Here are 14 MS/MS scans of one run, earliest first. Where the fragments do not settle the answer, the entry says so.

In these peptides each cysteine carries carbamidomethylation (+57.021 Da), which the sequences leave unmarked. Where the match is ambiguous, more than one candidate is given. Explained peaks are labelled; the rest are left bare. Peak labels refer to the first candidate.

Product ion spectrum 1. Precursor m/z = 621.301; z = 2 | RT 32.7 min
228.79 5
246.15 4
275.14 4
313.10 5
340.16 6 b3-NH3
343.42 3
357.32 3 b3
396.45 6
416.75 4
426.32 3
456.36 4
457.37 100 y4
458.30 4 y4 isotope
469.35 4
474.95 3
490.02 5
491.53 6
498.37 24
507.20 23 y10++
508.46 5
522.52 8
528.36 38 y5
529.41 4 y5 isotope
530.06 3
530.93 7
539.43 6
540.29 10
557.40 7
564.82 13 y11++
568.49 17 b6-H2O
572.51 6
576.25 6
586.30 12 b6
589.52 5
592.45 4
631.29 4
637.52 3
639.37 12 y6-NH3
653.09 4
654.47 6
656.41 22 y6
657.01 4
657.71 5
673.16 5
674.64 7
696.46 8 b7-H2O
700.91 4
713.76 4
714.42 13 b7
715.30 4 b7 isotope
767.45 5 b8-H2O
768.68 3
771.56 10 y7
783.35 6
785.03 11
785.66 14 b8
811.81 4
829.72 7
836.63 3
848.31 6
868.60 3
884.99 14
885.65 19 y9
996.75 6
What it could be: {"LDQGGN(deam)QAPQGR": "98%"}

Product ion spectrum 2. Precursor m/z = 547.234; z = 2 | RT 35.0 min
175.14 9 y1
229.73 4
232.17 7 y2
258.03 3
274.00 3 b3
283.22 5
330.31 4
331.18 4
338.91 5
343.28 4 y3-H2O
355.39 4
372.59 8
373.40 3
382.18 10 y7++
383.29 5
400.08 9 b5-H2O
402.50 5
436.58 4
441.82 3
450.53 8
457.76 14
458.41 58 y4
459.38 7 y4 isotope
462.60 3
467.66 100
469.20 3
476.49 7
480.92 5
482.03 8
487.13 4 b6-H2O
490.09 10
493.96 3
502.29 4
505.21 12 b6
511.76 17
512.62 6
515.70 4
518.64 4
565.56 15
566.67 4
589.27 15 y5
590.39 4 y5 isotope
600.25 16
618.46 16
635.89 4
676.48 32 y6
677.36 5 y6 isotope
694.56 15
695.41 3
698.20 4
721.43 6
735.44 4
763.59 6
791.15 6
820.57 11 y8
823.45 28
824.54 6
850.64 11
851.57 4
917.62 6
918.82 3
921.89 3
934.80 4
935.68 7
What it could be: {"TGN(deam)GSSMPEGR": "85%"}

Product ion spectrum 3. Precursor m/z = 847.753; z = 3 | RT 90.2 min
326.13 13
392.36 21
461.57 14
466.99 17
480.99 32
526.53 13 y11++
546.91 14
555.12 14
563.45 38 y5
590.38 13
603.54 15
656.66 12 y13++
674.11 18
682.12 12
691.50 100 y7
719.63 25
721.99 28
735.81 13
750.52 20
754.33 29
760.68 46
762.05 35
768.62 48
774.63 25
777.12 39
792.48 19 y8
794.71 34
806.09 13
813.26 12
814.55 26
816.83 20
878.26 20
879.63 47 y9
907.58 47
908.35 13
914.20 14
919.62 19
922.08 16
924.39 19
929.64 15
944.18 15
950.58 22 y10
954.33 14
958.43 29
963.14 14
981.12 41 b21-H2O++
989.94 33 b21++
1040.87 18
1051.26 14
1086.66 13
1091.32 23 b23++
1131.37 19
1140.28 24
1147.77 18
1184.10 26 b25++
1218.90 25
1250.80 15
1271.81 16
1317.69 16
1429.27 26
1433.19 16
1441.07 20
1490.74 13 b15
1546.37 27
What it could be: {"ELGSGPAR(cit)PPPVAMETASTGASDVSR": "35%", "ELGSGPARPPPVAMETASTGASDVSR with an M+1 precursor": "30%"}

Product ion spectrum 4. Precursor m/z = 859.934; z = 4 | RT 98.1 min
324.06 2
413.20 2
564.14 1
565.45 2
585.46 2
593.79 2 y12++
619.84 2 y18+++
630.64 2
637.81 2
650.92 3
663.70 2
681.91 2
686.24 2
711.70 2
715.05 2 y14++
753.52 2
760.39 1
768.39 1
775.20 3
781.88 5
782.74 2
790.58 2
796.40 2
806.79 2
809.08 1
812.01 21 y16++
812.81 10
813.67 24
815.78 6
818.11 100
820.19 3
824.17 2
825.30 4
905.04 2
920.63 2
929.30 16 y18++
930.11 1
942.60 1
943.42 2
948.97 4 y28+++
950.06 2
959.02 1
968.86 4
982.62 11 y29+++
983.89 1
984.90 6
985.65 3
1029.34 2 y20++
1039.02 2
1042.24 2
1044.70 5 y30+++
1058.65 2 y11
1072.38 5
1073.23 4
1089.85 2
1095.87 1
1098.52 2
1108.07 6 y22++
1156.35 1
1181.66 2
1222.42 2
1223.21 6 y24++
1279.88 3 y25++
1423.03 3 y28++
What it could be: {"APHWTSAQLTEASAQ(deam)PHPPEIKDQGGAGEGLVR": "55%", "APHWTSAQLTEASAQPHPPEIKDQGGAGEGLVR with an M+1 precursor": "30%"}

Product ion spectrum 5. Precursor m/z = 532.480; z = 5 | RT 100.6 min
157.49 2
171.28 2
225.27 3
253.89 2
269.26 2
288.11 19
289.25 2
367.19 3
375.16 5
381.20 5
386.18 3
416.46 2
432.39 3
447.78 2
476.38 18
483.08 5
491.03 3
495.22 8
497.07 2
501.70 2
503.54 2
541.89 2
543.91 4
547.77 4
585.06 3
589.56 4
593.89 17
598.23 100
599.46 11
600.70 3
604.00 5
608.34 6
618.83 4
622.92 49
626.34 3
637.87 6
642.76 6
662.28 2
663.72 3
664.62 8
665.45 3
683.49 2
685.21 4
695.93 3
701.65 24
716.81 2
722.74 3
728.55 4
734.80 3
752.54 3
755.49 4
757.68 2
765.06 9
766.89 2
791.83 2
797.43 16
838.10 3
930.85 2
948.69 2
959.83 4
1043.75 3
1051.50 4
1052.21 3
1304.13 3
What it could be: unidentified

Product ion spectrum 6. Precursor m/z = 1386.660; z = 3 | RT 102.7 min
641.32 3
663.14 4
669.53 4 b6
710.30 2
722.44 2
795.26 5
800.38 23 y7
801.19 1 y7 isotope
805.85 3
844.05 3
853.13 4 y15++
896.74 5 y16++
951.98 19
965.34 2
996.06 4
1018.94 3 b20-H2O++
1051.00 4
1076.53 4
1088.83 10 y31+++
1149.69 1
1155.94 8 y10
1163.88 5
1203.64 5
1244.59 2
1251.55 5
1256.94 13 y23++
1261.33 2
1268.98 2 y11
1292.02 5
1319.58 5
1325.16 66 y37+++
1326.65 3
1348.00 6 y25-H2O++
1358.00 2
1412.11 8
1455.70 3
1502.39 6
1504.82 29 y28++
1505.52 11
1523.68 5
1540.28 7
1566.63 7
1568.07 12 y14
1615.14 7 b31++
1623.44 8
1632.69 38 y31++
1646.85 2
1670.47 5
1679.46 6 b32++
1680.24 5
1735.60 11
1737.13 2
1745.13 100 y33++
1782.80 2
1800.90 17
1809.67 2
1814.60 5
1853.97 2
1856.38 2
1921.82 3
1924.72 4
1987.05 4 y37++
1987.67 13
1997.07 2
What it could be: {"ALPEEEPQPSAPAQEAGYSTLAQSHPSDLPEEPSSPQER with an M+1 precursor": "75%", "ALPEEEPQ(deam)PSAPAQEAGYSTLAQSHPSDLPEEPSSPQER": "10%", "ALPEEEPQPSAPAQ(deam)EAGYSTLAQSHPSDLPEEPSSPQER": "5%"}

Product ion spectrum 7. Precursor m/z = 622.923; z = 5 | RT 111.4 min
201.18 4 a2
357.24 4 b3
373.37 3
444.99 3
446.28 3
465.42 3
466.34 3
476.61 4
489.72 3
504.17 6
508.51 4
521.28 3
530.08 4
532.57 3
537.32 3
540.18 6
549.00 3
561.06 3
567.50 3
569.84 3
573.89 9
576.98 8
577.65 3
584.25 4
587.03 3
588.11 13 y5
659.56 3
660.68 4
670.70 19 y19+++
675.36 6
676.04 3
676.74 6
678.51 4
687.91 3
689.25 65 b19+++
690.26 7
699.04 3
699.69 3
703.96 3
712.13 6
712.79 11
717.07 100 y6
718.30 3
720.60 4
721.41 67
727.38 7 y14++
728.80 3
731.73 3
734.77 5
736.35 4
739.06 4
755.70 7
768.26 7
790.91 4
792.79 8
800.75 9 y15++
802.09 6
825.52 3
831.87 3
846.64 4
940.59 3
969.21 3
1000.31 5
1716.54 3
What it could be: {"DIQGTEEEKAPPTLFGHTLGASLEDTKPK with an M+1 precursor": "75%"}

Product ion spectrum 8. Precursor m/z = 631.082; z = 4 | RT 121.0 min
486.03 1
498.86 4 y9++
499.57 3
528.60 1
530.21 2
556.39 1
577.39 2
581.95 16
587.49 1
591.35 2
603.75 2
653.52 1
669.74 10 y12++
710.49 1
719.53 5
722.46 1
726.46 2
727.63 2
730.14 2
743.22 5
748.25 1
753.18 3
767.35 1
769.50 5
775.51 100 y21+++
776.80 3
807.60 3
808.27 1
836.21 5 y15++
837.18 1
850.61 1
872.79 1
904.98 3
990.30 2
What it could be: {"TPPASLFHGYLPEN(deam)GVLRPEPTK": "80%"}

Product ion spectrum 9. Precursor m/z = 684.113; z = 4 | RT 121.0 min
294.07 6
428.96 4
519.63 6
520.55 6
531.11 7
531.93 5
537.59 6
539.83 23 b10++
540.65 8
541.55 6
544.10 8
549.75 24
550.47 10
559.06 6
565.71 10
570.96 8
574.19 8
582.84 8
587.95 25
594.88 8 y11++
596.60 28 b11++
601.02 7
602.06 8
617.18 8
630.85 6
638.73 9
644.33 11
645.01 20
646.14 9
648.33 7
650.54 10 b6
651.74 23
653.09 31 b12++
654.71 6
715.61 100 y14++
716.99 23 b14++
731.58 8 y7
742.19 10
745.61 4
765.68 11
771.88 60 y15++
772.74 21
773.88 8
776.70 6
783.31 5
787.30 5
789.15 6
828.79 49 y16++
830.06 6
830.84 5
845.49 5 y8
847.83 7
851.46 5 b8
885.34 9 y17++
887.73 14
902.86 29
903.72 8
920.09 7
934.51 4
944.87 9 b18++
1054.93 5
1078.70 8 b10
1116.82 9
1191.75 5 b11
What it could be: {"GHLDNISNNLLIGAIN(deam)VENGKANSVR": "70%", "GHLDNISNNLLIGAINVEN(deam)GKANSVR": "15%"}

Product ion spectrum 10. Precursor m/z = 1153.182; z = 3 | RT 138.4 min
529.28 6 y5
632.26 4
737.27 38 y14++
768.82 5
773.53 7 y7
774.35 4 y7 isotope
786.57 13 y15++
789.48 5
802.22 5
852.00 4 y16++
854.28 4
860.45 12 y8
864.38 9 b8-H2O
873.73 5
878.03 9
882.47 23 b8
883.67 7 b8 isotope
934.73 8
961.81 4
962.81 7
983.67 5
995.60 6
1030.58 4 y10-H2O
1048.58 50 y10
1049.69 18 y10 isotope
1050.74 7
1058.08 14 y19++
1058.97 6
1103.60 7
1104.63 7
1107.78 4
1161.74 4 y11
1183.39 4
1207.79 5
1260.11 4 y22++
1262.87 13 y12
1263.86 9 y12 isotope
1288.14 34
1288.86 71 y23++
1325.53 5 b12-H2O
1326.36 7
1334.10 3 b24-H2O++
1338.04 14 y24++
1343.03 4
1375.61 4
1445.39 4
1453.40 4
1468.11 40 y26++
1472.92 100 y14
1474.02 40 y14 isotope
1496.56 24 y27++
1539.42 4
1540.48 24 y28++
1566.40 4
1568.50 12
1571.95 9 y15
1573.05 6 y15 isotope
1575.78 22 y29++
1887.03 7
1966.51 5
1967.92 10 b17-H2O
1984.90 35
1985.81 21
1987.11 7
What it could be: {"FCASGPYVGEDCPQ(deam)WMVPITISTSEDSSHAK": "90%"}

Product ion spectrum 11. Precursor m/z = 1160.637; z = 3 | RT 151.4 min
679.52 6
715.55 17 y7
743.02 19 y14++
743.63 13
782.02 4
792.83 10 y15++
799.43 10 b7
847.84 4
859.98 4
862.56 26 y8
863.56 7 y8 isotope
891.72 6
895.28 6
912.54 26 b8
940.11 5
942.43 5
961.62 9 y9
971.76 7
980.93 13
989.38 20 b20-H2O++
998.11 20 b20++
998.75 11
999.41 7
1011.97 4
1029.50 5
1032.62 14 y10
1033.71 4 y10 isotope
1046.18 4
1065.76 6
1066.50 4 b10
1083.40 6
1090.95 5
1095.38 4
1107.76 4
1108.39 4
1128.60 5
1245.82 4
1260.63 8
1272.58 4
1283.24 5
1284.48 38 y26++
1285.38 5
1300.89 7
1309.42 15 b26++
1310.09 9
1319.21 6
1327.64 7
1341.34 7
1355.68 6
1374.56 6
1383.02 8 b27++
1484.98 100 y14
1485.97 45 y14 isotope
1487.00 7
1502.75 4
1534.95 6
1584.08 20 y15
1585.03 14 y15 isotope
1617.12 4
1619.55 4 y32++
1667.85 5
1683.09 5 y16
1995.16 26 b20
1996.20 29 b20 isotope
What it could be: {"IKQDSNLIGPEGGVLSSTVVPQVQAVFPEGALTK with an M+1 precursor": "50%", "IKQDSNLIGPEGGVLSSTVVPQVQ(deam)AVFPEGALTK": "30%", "IKQDSNLIGPEGGVLSSTVVPQ(deam)VQAVFPEGALTK": "5%"}

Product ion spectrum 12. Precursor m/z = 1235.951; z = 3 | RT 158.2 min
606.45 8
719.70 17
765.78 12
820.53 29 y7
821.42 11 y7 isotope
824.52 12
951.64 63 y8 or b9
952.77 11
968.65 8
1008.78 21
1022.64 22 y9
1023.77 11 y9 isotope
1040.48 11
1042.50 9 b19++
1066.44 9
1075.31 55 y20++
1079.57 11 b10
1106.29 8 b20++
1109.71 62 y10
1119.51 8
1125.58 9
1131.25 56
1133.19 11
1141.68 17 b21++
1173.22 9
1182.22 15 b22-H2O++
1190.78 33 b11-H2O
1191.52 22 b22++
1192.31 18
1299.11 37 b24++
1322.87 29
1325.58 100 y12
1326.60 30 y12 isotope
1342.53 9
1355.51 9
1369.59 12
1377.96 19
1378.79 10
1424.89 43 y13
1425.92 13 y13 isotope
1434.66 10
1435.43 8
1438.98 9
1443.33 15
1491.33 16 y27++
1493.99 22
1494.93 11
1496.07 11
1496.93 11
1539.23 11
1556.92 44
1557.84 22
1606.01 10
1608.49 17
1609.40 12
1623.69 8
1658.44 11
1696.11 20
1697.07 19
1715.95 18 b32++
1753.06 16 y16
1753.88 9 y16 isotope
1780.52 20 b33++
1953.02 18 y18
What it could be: {"GQEPPTDILKQ(deam)DSFPVSLEQAVTDSAMTTQTLEK": "65%", "GQEPPTDILKQDSFPVSLEQ(deam)AVTDSAMTTQTLEK": "15%"}

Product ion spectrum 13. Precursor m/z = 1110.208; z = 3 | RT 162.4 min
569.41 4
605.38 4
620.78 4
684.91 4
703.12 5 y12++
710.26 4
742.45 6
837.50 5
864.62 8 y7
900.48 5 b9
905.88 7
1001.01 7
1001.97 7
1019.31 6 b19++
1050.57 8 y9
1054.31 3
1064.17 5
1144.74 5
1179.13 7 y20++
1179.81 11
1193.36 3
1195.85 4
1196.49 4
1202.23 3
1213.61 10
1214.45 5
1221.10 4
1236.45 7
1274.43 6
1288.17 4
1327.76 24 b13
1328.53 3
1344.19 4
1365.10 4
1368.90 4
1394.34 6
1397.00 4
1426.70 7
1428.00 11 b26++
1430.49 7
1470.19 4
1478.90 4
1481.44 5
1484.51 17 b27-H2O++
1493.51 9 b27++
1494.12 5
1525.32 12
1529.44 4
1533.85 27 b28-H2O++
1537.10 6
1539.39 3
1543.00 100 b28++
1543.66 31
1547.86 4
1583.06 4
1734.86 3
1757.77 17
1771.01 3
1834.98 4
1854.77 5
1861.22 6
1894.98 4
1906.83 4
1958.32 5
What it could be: {"GEAVDEGEIAENLPEQEILIQSVCETMVPK with an M+1 precursor": "55%"}

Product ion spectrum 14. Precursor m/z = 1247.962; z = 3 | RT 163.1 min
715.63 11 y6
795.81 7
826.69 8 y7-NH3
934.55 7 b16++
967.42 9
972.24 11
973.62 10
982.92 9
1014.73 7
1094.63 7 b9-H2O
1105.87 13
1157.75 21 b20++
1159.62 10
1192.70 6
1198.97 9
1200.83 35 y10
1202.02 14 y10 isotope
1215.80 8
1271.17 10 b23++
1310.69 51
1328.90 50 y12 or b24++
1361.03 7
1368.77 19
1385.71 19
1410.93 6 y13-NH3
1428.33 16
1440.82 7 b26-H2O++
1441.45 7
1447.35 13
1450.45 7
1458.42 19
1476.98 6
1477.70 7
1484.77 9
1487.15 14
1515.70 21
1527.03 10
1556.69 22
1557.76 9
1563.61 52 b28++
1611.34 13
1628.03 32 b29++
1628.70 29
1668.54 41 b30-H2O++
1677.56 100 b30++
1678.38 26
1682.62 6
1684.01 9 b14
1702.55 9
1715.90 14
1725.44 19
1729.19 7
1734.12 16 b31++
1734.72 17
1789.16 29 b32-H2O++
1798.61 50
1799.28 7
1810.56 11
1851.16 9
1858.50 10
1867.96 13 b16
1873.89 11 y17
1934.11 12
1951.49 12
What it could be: {"EANELQQWINEKEAALTSEEVGADLEQVEVLQK with an M+1 precursor": "75%", "EANELQQWIN(deam)EKEAALTSEEVGADLEQVEVLQK": "5%"}

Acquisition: The biological source of the sample is Bos taurus. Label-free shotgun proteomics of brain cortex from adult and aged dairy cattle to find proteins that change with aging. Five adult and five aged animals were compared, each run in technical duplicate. The sample: material: brain cortex; health: healthy; treatment: aged (16-24 years). Proteolysis: trypsin. Instrument: LTQ Orbitrap; fragmentation: CID. Fragment tolerance: 0.5 m/z.